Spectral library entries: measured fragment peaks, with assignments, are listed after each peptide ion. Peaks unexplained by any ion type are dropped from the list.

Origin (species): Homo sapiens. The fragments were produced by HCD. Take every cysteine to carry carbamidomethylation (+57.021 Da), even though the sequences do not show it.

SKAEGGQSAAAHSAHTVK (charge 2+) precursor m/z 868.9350
110.071 / 30 = imm. H
129.102 / 100 = y1-18
147.112 / 21 = y1
216.133 / 62 = b2
269.160 / 29 = b3-18
287.170 / 32 = b3
347.227 / 42 = y3
416.213 / 33 = b4
484.286 / 35 = y4
555.324 / 26 = y5
642.355 / 37 = y6
658.312 / 47 = b7
661.334 / 24 = y14^2+
695.826 / 24 = b15^2+
725.853 / 22 = y15^2+
737.344 / 57 = b16-18^2+
746.349 / 34 = b16^2+
761.373 / 65 = y16^2+
779.416 / 49 = y7
786.882 / 25 = b17-18^2+
787.377 / 30 = b17-17^2+
795.885 / 42 = b17^2+
850.445 / 90 = y8
859.931 / 68 = parent-18^2+
860.429 / 84 = parent-17^2+
921.490 / 40 = y9
992.526 / 23 = y10
1079.556 / 59 = y11
1095.520 / 25 = b12
1253.578 / 22 = b14
1264.636 / 24 = y13
1321.657 / 64 = y14
How sure: firm, 99%

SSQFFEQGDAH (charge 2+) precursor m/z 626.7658
110.072 / 33 = imm. H
120.081 / 53 = imm. F
147.077 / 9 = a2
156.077 / 100 = y1
157.061 / 9 = b2-18
175.072 / 7 = b2
198.089 / 7 = internal SQ-18
209.104 / 9 = y2-18
216.099 / 12 = internal SQ
227.115 / 85 = y2
276.135 / 8 = internal QF
277.119 / 32 = internal FE
285.120 / 33 = b3-18
303.131 / 29 = b3
372.150 / 8 = internal QGDA
399.163 / 59 = y4
405.178 / 13 = internal FEQ
450.201 / 9 = b4
509.214 / 13 = y5-18
510.199 / 53 = y5-17
527.222 / 13 = y5
530.728 / 15 = y9-18^2+
638.255 / 33 = y6-18
656.264 / 40 = y6
803.336 / 76 = y7
950.400 / 52 = y8
How sure: firm, 99%